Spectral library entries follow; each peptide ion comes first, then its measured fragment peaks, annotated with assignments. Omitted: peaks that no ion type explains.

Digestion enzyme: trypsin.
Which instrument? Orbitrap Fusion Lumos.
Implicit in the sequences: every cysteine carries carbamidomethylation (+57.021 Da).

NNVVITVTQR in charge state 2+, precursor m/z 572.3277
175.119	6 y1
201.098	5 a2
211.083	2 b2-H2O
212.066	15 b2-NH3
229.093	59 b2
300.165	3 a3
310.151	2 b3-H2O
311.134	10 b3-NH3
313.186	2 internal-NVV
328.161	46 b3
387.199	4 y3-NH3
404.225	7 y3
410.202	3 b4-NH3
427.230	6 b4
503.293	7 y4
604.340	38 y5
699.412	1 y6-H2O
717.424	76 y6
799.472	2 y7-NH3
816.492	100 y7
915.561	28 y8
Assignment confidence: confident

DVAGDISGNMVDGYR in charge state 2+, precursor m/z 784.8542
129.066	2 internal-AG
136.075	1 imm Y
173.128	2 internal-IS-CO
175.119	9 y1
187.107	60 a2
201.123	7 internal-IS
215.102	39 b2
229.118	2 internal-DI
244.092	25 internal-AGD
259.103	2 internal-SGN
268.129	2 b3-H2O
286.139	12 b3
338.181	2 y2
343.161	4 b4
357.177	2 internal-AGDI
373.172	2 internal-GDIS
378.178	2 y3-NH3
390.142	2 internal-SGNM
395.203	54 y3
440.177	3 b5-H2O
458.188	12 b5
493.207	2 y4-NH3
510.231	12 y4
543.276	2 a6
571.274	2 b6
609.299	10 y5
740.338	10 y6
837.355	2 y7-NH3
854.379	8 y7
894.376	3 y8-NH3
911.403	40 y8
981.411	5 y9-NH3
998.434	100 y9
1094.498	2 y10-NH3
1111.518	28 y10
1226.544	11 y11
1283.566	24 y12
1336.588	2 y13-H2O
1354.604	15 y13
Assignment confidence: confident

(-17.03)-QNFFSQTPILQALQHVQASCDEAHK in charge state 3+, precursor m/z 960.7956
110.071	18 imm H
120.081	100 imm F
183.149	12 internal-PI-CO
211.144	13 internal-PI
212.102	5 internal-QT-H2O
216.097	6 internal-SQ
226.083	8 b2
230.112	6 internal-QT
235.107	9 internal-FS
266.161	9 y2-H2O
284.171	16 y2
312.192	5 internal-TPI
313.187	8 internal-LQA
317.144	10 internal-SQT
324.227	8 internal-PIL
327.165	5 internal-QTP
345.155	43 a3
355.207	7 y3
363.163	5 internal-FSQ
373.150	77 b3
452.289	7 internal-PILQ
484.250	9 y4
492.221	17 a4
520.220	24 b4
523.327	9 internal-PILQA
599.281	5 y5
607.249	15 b5
636.404	6 internal-PILQAL
759.312	5 y6
797.374	6 y14^2
836.360	11 b7
846.337	16 y7
917.375	15 y8
1028.411	16 y9-NH3
1045.426	15 y9
1073.540	15 y19^2
1126.496	5 y10-H2O
1144.499	24 y10
1281.559	42 y11
1392.583	9 y12-NH3
1409.622	8 y12
1522.707	7 y13
1593.748	10 y14
1704.786	19 y15-NH3
1834.878	25 y16
2027.000	13 y18-H2O
2045.018	90 y18
2361.148	17 y21
Assignment confidence: confident

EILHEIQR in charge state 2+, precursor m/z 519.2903
110.071	15 imm H
158.092	2 y1-NH3
175.119	13 y1
215.138	30 a2
223.155	2 internal-LH-CO
225.122	3 b2-H2O
243.133	11 b2
251.150	6 internal-LH
267.107	3 internal-HE
303.177	5 y2
380.192	3 internal-LHE
416.260	14 y3
475.261	3 b4-H2O
493.279	2 b4
527.292	2 y4-H2O
545.303	43 y4
604.307	4 b5-H2O
622.318	3 b5
665.329	2 y5-NH3
682.361	100 y5
717.387	1 b6-H2O
795.445	59 y6
908.530	3 y7
Assignment confidence: confident